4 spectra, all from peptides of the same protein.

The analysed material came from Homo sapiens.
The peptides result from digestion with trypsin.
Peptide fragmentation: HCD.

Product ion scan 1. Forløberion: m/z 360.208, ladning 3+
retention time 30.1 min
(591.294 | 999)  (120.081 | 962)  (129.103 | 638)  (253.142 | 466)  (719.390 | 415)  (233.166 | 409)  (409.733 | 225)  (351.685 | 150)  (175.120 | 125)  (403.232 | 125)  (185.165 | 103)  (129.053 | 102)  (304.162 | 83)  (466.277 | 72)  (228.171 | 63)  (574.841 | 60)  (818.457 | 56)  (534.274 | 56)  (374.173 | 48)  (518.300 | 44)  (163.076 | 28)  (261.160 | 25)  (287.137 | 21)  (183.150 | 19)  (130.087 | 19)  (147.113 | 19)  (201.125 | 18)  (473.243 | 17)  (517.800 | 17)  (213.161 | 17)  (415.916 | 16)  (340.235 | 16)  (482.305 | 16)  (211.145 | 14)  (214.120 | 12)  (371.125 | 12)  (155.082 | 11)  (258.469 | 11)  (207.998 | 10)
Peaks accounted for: y1 +R at 175.12; y2 +E at 304.16; y3 +V at 403.23; y4 +M at 534.27; y5 +G at 591.29; y6 +K at 719.39; y7 +V at 818.46; y7^2+ at 409.73; y8^2+ +I at 466.28; b2 +FI at 261.16; y2-NH3 at 287.14; y6-NH3^2+ at 351.69; a2 at 233.17; int(IV-CO) at 185.17; int(IV) at 213.16; int(VK) at 228.17; imm(F) at 120.08
Sequences that fit:
1. FIVKGMVER | 0.99

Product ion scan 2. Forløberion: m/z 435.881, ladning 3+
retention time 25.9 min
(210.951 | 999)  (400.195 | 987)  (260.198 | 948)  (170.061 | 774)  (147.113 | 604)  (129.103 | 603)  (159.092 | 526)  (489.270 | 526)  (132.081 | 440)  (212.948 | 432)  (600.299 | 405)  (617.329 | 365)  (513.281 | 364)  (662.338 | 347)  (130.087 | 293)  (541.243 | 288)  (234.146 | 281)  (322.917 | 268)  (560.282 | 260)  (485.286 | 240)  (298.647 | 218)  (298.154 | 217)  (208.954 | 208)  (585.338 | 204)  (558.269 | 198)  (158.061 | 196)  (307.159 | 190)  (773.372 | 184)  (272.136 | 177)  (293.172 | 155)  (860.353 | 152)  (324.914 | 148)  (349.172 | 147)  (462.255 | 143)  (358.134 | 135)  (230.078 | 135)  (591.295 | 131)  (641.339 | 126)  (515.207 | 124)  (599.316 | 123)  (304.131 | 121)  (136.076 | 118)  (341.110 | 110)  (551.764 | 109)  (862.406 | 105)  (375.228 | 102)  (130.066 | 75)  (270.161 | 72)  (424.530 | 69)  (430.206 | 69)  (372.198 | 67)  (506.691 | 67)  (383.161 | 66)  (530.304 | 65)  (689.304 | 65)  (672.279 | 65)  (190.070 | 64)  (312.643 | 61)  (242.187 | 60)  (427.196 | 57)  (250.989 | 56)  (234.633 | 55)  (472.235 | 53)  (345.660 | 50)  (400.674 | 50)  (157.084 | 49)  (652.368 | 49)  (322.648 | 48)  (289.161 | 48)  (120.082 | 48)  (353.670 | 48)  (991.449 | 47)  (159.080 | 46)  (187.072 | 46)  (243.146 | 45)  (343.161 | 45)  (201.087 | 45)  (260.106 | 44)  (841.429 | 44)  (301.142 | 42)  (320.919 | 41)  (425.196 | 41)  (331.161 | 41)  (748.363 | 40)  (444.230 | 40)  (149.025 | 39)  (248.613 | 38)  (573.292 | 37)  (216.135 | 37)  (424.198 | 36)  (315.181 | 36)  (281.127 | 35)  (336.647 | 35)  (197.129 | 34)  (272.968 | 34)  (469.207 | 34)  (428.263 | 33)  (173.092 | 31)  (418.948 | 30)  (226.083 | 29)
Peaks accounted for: y1 +K at 147.11; y2 +I at 260.20; y3 +D at 375.23; y4 +N at 489.27; y5 +Q at 617.33; y6 +M at 748.36; y7 +N at 862.41; y8 +Q(deam) at 991.45; y9^2+ +K at 560.28; b2 +WK at 315.18; b3 +Q(deam) at 444.23; b4 +N at 558.27; b5 +M at 689.30; y1-H2O at 129.10; y1-NH3 at 130.09; y2-H2O at 242.19; y4-NH3 at 472.24; y5-H2O at 599.32; y5-NH3 at 600.30; y9-NH3^2+ at 551.76; b2-NH3 at 298.15; b3-NH3 at 427.20; b4-NH3 at 541.24; b5-NH3 at 672.28; b5-NH3^2+ at 336.65; b6-NH3^2+ at 400.67; b8-NH3^2+ at 515.21; prec-NH3^3+ at 430.21; int(NDI) at 343.16; int(QND) at 358.13; imm(W) at 159.09
Sequences that fit:
1. WKQ(deam)NMQNDIK | 0.98
Likely also present: RDQIQAELDSK [z=3] - y2 at 234.15; b2 at 272.14; y3 at 349.17; b3 at 400.20; y4 at 462.26; b4 at 513.28; b5 at 641.34; y6 at 662.34

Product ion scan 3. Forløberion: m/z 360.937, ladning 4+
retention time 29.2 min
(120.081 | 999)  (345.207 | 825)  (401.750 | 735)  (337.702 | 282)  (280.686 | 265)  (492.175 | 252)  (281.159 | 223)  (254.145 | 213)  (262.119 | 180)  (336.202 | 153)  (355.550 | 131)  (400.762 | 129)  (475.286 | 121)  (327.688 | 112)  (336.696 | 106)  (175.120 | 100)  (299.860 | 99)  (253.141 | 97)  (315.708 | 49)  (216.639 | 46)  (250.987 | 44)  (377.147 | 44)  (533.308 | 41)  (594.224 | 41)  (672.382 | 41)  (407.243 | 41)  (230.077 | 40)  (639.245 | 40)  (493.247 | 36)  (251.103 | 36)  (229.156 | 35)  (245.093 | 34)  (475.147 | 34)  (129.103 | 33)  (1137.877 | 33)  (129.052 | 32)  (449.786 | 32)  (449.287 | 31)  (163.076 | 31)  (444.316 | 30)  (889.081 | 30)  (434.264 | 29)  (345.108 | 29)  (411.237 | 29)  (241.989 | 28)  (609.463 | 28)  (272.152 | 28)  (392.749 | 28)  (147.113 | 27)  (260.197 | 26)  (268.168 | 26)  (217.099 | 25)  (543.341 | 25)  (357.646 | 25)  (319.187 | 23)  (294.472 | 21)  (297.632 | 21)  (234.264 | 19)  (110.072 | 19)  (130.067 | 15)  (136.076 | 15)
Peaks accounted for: y1 +K at 147.11; y4^2+ +TRR at 280.69; y5^2+ +E at 345.21; y6^2+ +I at 401.75; y6^3+ at 268.17; y7^2+ +F at 475.29; b2 +FN at 262.12; b3 +D at 377.15; b4 +D at 492.18; b5 +F at 639.25; y1-H2O at 129.10; y4-NH3 at 543.34; y5-NH3 at 672.38; y5-H2O^2+ at 336.20; y5-NH3^2+ at 336.70; y6-H2O^2+ at 392.75; b2-NH3 at 245.09; b4-NH3 at 475.15; int(ND) at 230.08; int(NDD) at 345.11; imm(F) at 120.08
Sequences that fit:
1. FNDDFIETRRK | 0.99

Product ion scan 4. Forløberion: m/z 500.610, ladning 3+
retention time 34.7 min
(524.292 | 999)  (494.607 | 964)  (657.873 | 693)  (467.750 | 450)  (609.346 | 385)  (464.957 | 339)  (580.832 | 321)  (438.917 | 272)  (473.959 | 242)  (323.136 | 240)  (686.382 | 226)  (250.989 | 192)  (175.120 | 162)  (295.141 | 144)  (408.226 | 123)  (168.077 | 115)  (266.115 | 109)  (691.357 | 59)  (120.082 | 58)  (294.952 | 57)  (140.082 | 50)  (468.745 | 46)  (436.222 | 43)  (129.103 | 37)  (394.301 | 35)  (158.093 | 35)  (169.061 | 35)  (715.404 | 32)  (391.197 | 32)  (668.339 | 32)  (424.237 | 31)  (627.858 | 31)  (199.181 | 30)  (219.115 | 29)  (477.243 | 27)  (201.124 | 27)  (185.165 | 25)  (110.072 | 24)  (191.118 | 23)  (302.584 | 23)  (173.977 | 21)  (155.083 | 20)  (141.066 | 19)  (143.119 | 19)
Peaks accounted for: y1 +R at 175.12; y6 at 691.36; y7^2+ +R at 424.24; y8^2+ +S at 467.75; y9^2+ +L at 524.29; y10^2+ +L at 580.83; y11^2+ +G at 609.35; y12^2+ +P at 657.87; y12^3+ at 438.92; y13^2+ +G at 686.38; b2-H2O at 168.08; b2-NH3 at 169.06; b3-NH3 at 266.12; b4-NH3 at 323.14; b5-NH3 at 436.22; a2 at 158.09; prec-H2O^3+ at 494.61; int(GP) at 155.08; int(LS) at 201.12
Sequences that fit:
1. QGPGLLSRMGQTVR | 0.99

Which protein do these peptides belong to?
Sorting nexin-7 (SNX7, Q9UNH6).

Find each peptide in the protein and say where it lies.
FIVKGMVER (100-108), FNDDFIETRRK (109-119), QGPGLLSRMGQTVR (157-170), WKQNMQNDIK (337-346).

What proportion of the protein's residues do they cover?
Coverage = 44/387 residues = 11%.